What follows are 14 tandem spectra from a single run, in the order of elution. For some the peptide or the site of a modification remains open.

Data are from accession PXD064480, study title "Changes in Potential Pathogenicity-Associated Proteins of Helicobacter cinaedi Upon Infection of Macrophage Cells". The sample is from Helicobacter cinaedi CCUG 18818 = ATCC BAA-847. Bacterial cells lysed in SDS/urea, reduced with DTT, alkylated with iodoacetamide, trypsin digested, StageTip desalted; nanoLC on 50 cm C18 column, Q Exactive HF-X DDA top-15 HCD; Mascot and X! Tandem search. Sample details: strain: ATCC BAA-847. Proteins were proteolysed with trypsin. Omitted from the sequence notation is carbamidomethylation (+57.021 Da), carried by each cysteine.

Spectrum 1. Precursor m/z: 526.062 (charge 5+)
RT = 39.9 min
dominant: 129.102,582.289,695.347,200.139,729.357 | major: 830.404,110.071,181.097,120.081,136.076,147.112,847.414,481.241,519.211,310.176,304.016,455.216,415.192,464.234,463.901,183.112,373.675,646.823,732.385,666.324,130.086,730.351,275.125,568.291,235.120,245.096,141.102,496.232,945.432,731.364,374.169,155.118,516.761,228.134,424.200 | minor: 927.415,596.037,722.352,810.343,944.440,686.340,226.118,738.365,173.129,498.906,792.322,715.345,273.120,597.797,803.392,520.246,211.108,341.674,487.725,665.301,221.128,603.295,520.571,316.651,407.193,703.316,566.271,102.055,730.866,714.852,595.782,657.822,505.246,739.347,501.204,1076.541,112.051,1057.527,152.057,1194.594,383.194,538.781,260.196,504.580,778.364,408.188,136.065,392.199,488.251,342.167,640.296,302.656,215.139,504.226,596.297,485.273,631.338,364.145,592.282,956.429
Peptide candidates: {"NLESNHNLDKAPSETKDTEQNIK at M+1": "98%"}
Modified residues: none
Order not shown by the fragments: N1-L2, E3-K10, E19-N21
Explained peaks: y1-H2O (129.102), y12^2 (695.347), a2 (200.139), y7-NH3 (830.404), H immonium (110.071), y1 (147.112), y7 (847.414), y12^3 isotope (464.234), y12^3 (463.901), y11^2 (646.823), y6 (732.385), y1-NH3 (130.086), y13^2 isotope (731.364), b2 (228.134), y13-NH3^2 (722.352), y12-H2O^2 (686.340), b7-NH3 (792.322), b2-NH3 (211.108), y10^2 (603.295), E immonium (102.055), y13^2 (730.866), y9 (1076.541), y9^2 (538.781), y2 (260.196), y8^2 (488.251), y4-NH3 (485.273), y5 (631.338)

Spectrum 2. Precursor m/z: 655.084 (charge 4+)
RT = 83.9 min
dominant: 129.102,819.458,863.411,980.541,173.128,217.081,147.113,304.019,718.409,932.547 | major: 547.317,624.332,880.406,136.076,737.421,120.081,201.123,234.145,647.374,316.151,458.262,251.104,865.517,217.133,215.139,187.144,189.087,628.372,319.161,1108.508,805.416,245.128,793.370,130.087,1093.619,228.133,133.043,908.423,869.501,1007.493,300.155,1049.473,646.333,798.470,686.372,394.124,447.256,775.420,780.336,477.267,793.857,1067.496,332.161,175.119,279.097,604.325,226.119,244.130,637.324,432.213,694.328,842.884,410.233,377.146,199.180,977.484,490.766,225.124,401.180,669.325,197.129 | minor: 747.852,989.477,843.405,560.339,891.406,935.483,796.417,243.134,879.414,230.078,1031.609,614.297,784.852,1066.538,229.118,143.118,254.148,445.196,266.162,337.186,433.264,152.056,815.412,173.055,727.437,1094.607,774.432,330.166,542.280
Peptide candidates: {"N(deam)GNENLHKVPFSSCVLTASLKGDK at M+1": "85%", "none of these": "15%"}
Modified residues: deamidation on N1
Order not shown by the fragments: N1-G2, N3-H7, P10-C14, G22-D23
Explained peaks: y1-H2O (129.102), y8 (819.458), y1 (147.113), y7 (718.409), y9 (932.547), F immonium (120.081), y6 (647.374), y9-NH3^2 (458.262), y3 (319.161), y15^2 (805.416), y1-NH3 (130.087), C(cam) immonium (133.043), b8 (908.423), b9 (1007.493), y4 (447.256), b7 (780.336), internal-PFS (332.161), y2-H2O (244.130), b15^2 (842.884), y8^2 (410.233), b9-H2O (989.477), y5 (560.339), b8-NH3 (891.406), y15-H2O^2 (796.417), y10 (1031.609), b14-NH3^2 (784.852), b2 (173.055)

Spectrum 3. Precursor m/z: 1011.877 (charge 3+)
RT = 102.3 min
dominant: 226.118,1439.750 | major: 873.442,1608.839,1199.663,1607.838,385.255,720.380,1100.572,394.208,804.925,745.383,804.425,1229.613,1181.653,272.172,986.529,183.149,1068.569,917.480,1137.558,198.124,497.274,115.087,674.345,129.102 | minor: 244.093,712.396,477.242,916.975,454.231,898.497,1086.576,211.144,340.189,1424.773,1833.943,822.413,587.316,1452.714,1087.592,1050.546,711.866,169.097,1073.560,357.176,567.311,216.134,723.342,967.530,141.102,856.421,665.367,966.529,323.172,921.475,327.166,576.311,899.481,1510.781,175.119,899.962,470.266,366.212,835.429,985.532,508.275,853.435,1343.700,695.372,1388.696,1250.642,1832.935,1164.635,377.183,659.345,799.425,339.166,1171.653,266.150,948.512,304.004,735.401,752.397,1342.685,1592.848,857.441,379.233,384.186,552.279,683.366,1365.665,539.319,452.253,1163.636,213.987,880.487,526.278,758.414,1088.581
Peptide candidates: {"SKPTQGISVSTIPQPAPIENIQASSDLPR at M+2": "99%"}
Modified residues: none
Order not shown by the fragments: S1-K2, P3-I7, P13-Q14, S25-D26
Explained peaks: internal-PQ (226.118), y13 (1439.750), y8 (873.442), y15 isotope (1608.839), b12 (1199.663), y15 (1607.838), y3 (385.255), y13^2 (720.380), y10 (1100.572), internal-PQPA (394.208), y15^2 isotope (804.925), y7 (745.383), y15^2 (804.425), y11 (1229.613), b12-H2O (1181.653), y2 (272.172), y9 (986.529), internal-IP-CO (183.149), b11-H2O (1068.569), y17^2 isotope (917.480), b2-H2O (198.124), internal-PTQGI (497.274), y6 (674.345), internal-EN (244.093), b7 (712.396), y17^2 (916.975), internal-PIEN (454.231), b9 (898.497), b11 (1086.576), internal-IP (211.144), internal-PIE (340.189), b14 (1424.773), y17 isotope (1833.943), y5 (587.316), y13-NH3^2 (711.866), internal-PA (169.097), internal-IEN (357.176), internal-PIENI (567.311), b2 (216.134), b10-H2O (967.530), internal-PA-CO (141.102), y8-NH3 (856.421), b19^2 (966.529), internal-PQP (323.172), internal-PTQ (327.166), y14 (1510.781), y1 (175.119), b10 (985.532), internal-PAPIE (508.275), y12 isotope (1343.700), b7-NH3 (695.372), y17 (1832.935), b8 (799.425), internal-IEN-H2O (339.166), internal-PAP (266.150), y12 (1342.685), b16 (1592.848), internal-PAPI (379.233), internal-PTQG (384.186), b9-H2O (880.487)

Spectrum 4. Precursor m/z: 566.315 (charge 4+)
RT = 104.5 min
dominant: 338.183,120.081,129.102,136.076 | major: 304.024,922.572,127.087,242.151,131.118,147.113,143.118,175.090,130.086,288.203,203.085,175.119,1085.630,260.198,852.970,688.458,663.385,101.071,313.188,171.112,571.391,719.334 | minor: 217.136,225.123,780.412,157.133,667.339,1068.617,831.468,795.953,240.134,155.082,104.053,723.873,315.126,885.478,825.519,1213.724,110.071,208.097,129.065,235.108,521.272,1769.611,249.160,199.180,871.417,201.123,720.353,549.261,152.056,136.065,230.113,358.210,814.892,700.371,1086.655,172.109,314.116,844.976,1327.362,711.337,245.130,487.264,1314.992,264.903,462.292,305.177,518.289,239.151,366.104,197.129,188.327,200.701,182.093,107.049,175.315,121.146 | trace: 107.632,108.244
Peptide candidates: {"IQAMLDFTQKYPHTTLLLK at M+1": "99%"}
Modified residues: none
Order not shown by the fragments: I1-Q2, M4-L5, D6-Q9, T14-L17
Explained peaks: F immonium (120.081), y1-H2O (129.102), Y immonium (136.076), y8 (922.572), b2 (242.151), y1 (147.113), y1-NH3 (130.086), y9 (1085.630), y2 (260.198), y14^2 (852.970), y6 (688.458), internal-PHTTLL (663.385), Q immonium (101.071), b3 (313.188), b2-NH3 (225.123), y9-NH3 (1068.617), M immonium (104.053), y7 (825.519), y10 (1213.724), H immonium (110.071), internal-TQKY (521.272), internal-TQK (358.210)

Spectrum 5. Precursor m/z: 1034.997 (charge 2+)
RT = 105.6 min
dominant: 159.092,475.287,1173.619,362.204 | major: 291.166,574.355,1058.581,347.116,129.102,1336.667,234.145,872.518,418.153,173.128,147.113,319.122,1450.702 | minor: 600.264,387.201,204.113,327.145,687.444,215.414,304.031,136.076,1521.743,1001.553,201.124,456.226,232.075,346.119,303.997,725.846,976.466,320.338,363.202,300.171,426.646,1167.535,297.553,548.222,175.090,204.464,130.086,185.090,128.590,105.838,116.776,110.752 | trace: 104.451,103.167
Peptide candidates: {"SIWCANYN(deam)GEGQIVLAGSK at M+1": "90%"}
Modified residues: deamidation on N8
Order not shown by the fragments: S1-I2, G11-Q12
Explained peaks: W immonium (159.092), y5 (475.287), y12 (1173.619), y4 (362.204), y3 (291.166), y6 (574.355), y11 (1058.581), internal-WC (347.116), y1-H2O (129.102), y13 (1336.667), y2 (234.145), y9 (872.518), internal-WCA (418.153), a2 (173.128), y1 (147.113), internal-WC-CO (319.122), y14 (1450.702), b5-H2O (600.264), b3 (387.201), y7 (687.444), Y immonium (136.076), y15 (1521.743), y10 (1001.553), b2 (201.124), internal-CA (232.075), internal-CAN (346.119), internal-IW (300.171), y1-NH3 (130.086)

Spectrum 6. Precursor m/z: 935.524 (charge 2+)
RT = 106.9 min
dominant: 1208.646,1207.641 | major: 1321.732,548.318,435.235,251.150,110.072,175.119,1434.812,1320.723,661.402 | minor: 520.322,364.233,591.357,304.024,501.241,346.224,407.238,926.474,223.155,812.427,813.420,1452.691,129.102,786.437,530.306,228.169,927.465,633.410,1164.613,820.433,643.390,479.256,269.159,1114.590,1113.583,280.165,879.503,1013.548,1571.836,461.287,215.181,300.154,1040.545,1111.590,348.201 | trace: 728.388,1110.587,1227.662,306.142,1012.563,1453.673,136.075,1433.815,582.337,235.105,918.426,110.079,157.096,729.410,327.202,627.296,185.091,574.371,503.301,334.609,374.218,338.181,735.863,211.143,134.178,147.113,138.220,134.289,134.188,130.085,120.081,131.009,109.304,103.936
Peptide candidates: {"SPIHLLPAINPLTPNDR at M+2": "98%"}
Modified residues: none
Order not shown by the fragments: S1-P2, I3-H4, A8-I9, P11-T13, P14-D16
Explained peaks: y11 isotope (1208.646), y11 (1207.641), y12 isotope (1321.732), b5 (548.318), b4 (435.235), H immonium (110.072), y1 (175.119), y13 isotope (1434.812), y12 (1320.723), b6 (661.402), a5 (520.322), internal-IHL (364.233), y4 (501.241), a4 (407.238), y8 (926.474), y7 (812.427), b5-H2O (530.306), a6 (633.410), b6-H2O (643.390), b3-H2O (280.165), internal-PIHL (461.287), y10 isotope (1111.590), internal-PIH (348.201), y10 (1110.587), y13 (1433.815), a2 (157.096), b2 (185.091), internal-PIHLL (574.371)

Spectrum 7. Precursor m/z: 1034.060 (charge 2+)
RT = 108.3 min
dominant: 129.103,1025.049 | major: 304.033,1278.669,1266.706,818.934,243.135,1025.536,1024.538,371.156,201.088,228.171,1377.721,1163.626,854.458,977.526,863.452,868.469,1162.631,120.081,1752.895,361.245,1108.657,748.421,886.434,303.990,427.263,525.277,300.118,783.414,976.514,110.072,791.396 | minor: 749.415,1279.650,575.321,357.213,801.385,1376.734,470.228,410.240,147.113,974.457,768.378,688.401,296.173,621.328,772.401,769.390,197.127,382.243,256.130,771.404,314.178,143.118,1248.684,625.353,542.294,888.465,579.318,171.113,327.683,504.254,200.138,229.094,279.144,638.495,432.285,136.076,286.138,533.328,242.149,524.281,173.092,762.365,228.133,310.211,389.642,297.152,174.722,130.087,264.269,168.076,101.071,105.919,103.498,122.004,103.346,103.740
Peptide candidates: {"QGKLDFVDSVLDSQTATIK at M+2": "90%"}
Modified residues: none
Order not shown by the fragments: Q1-K3, V7-D8, S9-V10, S13-Q14, T17-I18
Explained peaks: y1-H2O (129.103), prec-NH3^2 isotope (1025.049), prec-NH3^2 (1024.538), y11 isotope (1163.626), y9 isotope (977.526), y8 (863.452), y11 (1162.631), F immonium (120.081), y3 (361.245), y7 (748.421), b8-NH3 (886.434), b4 (427.263), b5-NH3 (525.277), y9 (976.514), internal-KLD (357.213), y13 (1376.734), b4-NH3 (410.240), y1 (147.113), b3-H2O (296.173), b7-NH3 isotope (772.401), b7-NH3 (771.404), b3 (314.178), b5 (542.294), y4 (432.285), y5 (533.328), b5-H2O (524.281), b3-NH3 (297.152), y1-NH3 (130.087), b2-H2O (168.076), a1 (101.071)

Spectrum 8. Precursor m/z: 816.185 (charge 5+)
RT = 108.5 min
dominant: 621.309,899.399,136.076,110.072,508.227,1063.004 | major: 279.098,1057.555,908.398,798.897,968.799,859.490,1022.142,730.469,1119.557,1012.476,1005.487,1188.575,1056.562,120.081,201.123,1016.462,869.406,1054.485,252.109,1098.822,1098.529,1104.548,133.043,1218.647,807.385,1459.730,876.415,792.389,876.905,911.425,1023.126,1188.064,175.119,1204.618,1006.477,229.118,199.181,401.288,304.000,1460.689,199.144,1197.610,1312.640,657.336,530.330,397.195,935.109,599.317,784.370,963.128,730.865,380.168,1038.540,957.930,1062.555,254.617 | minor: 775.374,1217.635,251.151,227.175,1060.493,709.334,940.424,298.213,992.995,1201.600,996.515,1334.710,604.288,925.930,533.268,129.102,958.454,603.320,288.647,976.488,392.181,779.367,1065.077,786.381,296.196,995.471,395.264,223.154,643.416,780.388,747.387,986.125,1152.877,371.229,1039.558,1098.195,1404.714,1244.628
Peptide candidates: {"HNQQIYDLCTADELHIN(deam)GENIHFDNSHESLEIIR at M+1": "90%"}
Modified residues: deamidation on N17
Order not shown by the fragments: H1-N2, D12-E13, G18-I21, N25-H27, E28-S29
Explained peaks: b5 (621.309), b7 (899.399), Y immonium (136.076), H immonium (110.072), b4 (508.227), y18^2 (1063.004), internal-YD (279.098), y13^2 (798.897), y25^3 (968.799), y7 (859.490), y26^3 (1022.142), y19^2 (1119.557), b8 (1012.476), y17^2 (1005.487), y20^2 isotope (1188.575), F immonium (120.081), internal-SL (201.123), y18-NH3^2 (1054.485), b2 (252.109), y28^3 isotope (1098.529), C(cam) immonium (133.043), y12 (1459.730), y20^3 (792.389), y23^3 (911.425), y20^2 (1188.064), y1 (175.119), internal-DL (229.118), internal-II-CO (199.181), y3 (401.288), y10 (1197.610), y11 (1312.640), y4 (530.330), y24^3 (935.109), y10^2 (599.317), b6 (784.370), b3 (380.168), b4^2 (254.617), internal-LH (251.151), internal-II (227.175), b5-NH3 (604.288), internal-IYD (392.181), b8-NH3 (995.471), internal-LH-CO (223.154), y5 (643.416), y28^3 (1098.195), y21^2 (1244.628)

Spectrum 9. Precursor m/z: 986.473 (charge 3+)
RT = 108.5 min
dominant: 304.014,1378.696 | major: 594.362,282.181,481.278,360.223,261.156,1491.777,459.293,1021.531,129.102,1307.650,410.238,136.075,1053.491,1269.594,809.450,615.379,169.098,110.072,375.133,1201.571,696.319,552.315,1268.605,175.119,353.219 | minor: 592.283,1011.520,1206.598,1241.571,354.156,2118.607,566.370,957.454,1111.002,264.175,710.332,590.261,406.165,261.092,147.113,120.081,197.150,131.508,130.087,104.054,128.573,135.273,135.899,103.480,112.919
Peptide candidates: {"MENLHAYIQTIQNMQESDKELTYR at M+2": "90%"}
Modified residues: none
Order not shown by the fragments: M1-E2, L4-A6, Y7-T10, I11-M14, Q15-E16, S17-D18, K19-E20, L21-Y23
Explained peaks: Y immonium (136.075), y6 (809.450), H immonium (110.072), b3 (375.133), b10 (1201.571), b6 (696.319), y4 (552.315), y10 (1268.605), y1 (175.119), b10-H2O^2 (592.283), y8 (1011.520), b2 (261.092), M immonium (104.054)

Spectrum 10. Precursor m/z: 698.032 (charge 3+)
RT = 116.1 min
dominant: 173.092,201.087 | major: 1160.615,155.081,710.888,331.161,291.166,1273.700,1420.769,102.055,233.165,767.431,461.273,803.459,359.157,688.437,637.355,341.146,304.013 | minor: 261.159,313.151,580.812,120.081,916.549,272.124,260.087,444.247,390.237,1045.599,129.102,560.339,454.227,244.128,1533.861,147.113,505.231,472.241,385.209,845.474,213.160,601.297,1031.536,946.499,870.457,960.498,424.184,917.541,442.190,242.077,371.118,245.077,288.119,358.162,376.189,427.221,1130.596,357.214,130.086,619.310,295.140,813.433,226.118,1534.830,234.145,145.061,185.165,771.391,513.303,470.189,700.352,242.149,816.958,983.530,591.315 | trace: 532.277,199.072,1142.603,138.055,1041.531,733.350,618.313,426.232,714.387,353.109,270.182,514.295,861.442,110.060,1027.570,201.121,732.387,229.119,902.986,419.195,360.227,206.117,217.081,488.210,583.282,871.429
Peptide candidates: {"AESN(deam)GVIFIDEIDKVAVGSK": "90%"}
Modified residues: deamidation on N4
Order not shown by the fragments: A1-E2
Explained peaks: a2 (173.092), b2 (201.087), y11 (1160.615), y13^2 (710.888), y3 (291.166), y12 (1273.700), y13 (1420.769), E immonium (102.055), internal-IF-CO (233.165), y14^2 (767.431), y5 (461.273), y8 (803.459), internal-SN(deam)GV (359.157), y7 (688.437), y12^2 (637.355), internal-IF (261.159), y11^2 (580.812), F immonium (120.081), y9 (916.549), internal-N(deam)GV (272.124), internal-SN(deam)G (260.087), y5-NH3 (444.247), y4 (390.237), y10 (1045.599), y1-H2O (129.102), y6 (560.339), internal-DK (244.128), y14 (1533.861), y1 (147.113), internal-FIDE (505.231), internal-N(deam)GVI (385.209), y16^2 (845.474), internal-VI (213.160), y18^2 (946.499), internal-SN(deam)G-H2O (242.077), internal-DE (245.077), b3 (288.119), internal-IDE (358.162), internal-FID (376.189), internal-IDK (357.214), y1-NH3 (130.086), y2 (234.145), internal-GS (145.061), internal-VI-CO (185.165), y15^2 (816.958), internal-ES-H2O (199.072), y11-H2O (1142.603), internal-GVI (270.182), y10-H2O^2 (514.295), y10-H2O (1027.570), internal-ID-CO (201.121), internal-ID (229.119), y17^2 (902.986), internal-VIF (360.227), internal-ES (217.081)

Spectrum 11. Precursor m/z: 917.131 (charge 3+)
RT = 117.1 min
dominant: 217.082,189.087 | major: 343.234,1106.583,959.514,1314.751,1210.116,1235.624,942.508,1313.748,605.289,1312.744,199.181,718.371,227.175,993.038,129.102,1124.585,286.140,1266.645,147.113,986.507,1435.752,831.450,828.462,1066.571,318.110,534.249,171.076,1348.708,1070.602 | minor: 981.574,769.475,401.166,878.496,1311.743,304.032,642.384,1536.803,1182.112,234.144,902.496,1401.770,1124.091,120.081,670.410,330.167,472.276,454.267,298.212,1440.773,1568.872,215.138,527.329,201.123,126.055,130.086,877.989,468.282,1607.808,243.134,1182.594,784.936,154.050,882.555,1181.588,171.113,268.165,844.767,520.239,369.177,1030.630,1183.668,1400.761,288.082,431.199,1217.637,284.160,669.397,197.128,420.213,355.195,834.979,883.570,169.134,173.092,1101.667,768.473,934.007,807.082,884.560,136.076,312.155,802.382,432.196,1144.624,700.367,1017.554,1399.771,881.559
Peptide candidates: {"SELGDDFTESVKEQLKNWGIEPVK at M+1": "99%"}
Modified residues: none
Order not shown by the fragments: S1-E2, T8-E9, S10-V11, G19-I20, P22-V23
Explained peaks: b2 (217.082), a2 (189.087), y3 (343.234), y11 3rd isotope (1314.751), y21^2 (1210.116), y8 (942.508), y11 2nd isotope (1313.748), y11 isotope (1312.744), y17^2 (993.038), y1-H2O (129.102), y19^2 isotope (1124.585), internal-LGD (286.140), y22^2 (1266.645), y1 (147.113), y7 (828.462), y18^2 (1066.571), y9 (1070.602), internal-LGDD (401.166), y15^2 isotope (878.496), y11 (1311.743), y6 (642.384), y19^2 (1124.091), F immonium (120.081), b3 (330.167), y4 (472.276), y4-H2O (454.267), y12 (1440.773), y13 (1568.872), y1-NH3 (130.086), y15^2 (877.989), y13^2 (784.936), y20^2 (1181.588), y22^3 (844.767), b4-H2O (369.177), y10 (1183.668), internal-GDD (288.082), y16-NH3^2 (934.007), b3-H2O (312.155)

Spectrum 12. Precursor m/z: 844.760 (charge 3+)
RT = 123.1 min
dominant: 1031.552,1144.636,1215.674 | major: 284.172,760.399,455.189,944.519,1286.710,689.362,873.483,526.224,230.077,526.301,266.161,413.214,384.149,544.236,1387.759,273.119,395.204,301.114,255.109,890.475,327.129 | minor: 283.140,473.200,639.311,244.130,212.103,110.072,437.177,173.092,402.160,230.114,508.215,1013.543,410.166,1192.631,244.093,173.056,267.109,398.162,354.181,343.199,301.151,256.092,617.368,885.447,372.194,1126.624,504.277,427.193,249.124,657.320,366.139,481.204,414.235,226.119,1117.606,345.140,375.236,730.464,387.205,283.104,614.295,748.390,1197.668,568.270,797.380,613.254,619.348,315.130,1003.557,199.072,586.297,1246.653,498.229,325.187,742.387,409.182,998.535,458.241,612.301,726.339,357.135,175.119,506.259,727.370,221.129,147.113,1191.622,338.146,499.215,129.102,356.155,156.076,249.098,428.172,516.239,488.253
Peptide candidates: {"LCIALDNENLQENLCLLESLR at M+2": "80%", "LCIALDNEN(deam)LQENLCLLESLR at M+1": "5%", "none of these": "15%"}
A deamidated peptide is hard to tell from a heavier isotope of the unmodified one.
Explained peaks (top candidate): y7 (890.475), y4-NH3^2 (244.130), y5 (617.368), y4 (504.277), y9 (1117.606), y3 (375.236), b3 (387.205), y8 (1003.557), y10 (1246.653), b4 (458.241), y1 (175.119)

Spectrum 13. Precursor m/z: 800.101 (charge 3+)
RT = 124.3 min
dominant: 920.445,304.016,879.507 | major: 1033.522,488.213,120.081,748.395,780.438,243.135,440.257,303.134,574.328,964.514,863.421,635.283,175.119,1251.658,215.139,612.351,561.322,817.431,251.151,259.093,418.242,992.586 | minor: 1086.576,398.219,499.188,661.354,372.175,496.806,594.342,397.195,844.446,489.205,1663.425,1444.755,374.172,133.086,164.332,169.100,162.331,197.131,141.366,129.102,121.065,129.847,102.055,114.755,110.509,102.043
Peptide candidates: {"IHFITPAVIEEILGDSSGVSGVR at M+2": "99%"}
Modified residues: none
Order not shown by the fragments: I1-H2, I4-T5, E11-I12, G18-V19, S20-V22
Explained peaks: y10 (920.445), b8 (879.507), y11 (1033.522), F immonium (120.081), y8 (748.395), b7 (780.438), internal-IE (243.135), b8^2 (440.257), y6 (574.328), y9 (863.421), y1 (175.119), internal-IT (215.139), b5 (612.351), b10^2 (561.322), b2 (251.151), internal-EE (259.093), y4 (418.242), b9 (992.586), b3 (398.219), y7 (661.354), internal-IEE (372.175), b9^2 (496.806), b5-H2O (594.342), y17^2 (844.446), E immonium (102.055)

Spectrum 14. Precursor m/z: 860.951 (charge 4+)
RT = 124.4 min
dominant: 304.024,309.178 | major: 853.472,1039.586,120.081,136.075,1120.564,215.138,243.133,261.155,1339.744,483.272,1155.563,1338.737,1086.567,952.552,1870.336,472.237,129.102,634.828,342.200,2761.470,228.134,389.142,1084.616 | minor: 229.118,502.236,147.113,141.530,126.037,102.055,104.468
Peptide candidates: {"LEASGNINLENIVEYAQSGVDAISVGSLIHQAK at M+1": "90%"}
Modified residues: none
Order not shown by the fragments: L1-E2, A3-N11, V13-V20, D21-I23, V25-I29, H30-A32
Explained peaks: y10 (1039.586), Y immonium (136.075), a2 (215.138), b2 (243.133), y13 isotope (1339.744), y4 (483.272), b11 (1155.563), y13 (1338.737), y21^2 (1086.567), y9 (952.552), y1-H2O (129.102), internal-IVE (342.200), y1 (147.113), E immonium (102.055)